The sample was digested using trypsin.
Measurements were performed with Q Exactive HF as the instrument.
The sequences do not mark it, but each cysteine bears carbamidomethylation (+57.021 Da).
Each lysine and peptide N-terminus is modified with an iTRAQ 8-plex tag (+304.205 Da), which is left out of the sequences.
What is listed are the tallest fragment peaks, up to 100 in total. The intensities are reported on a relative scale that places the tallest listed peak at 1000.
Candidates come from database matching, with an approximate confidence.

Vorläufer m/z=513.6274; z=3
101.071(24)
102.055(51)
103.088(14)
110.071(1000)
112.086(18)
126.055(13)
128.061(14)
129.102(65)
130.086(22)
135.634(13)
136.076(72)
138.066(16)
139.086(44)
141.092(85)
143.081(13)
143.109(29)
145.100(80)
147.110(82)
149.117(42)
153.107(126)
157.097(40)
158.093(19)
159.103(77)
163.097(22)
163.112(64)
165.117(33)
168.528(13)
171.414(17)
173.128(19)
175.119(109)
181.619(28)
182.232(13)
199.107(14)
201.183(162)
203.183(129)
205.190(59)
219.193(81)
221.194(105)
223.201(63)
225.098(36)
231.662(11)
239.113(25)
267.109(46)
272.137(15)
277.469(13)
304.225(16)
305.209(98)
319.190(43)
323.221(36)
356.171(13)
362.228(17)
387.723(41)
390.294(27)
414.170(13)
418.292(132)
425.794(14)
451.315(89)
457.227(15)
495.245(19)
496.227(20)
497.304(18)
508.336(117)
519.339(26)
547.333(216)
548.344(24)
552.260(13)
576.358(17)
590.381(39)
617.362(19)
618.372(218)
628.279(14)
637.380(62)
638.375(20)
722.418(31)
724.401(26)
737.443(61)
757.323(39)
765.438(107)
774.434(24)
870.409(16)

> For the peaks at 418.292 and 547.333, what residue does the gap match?
Observed difference: 129.041. Matching residue: glutamate (E). Residue mass: 129.043.

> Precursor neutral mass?
(m/z − 1.00728) × 3 = 1537.860 Da.

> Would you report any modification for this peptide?
The answer is no.

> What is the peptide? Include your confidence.
  LEAFHEGK, confident, 99%

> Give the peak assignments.
451.315 y1, 508.336 y2, 637.380 y3, 319.190 y3²⁺, 774.434 y4, 387.723 y4²⁺, 418.292 b1, 547.333 b2, 618.372 b3, 765.438 b4, 390.294 a1, 519.339 a2, 590.381 a3, 737.443 a4, 239.113 internal HE-CO, 267.109 internal HE, 356.171 internal AFH, 102.055 immonium E, 110.071 immonium H, 305.209 cleaved tag

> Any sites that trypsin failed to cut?
Missed cleavages: none.

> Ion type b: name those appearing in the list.
b1, b2, b3 and b4.

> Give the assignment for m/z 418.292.
What appears at m/z 418.292 is b1, namely the first residue (L), charge 1+.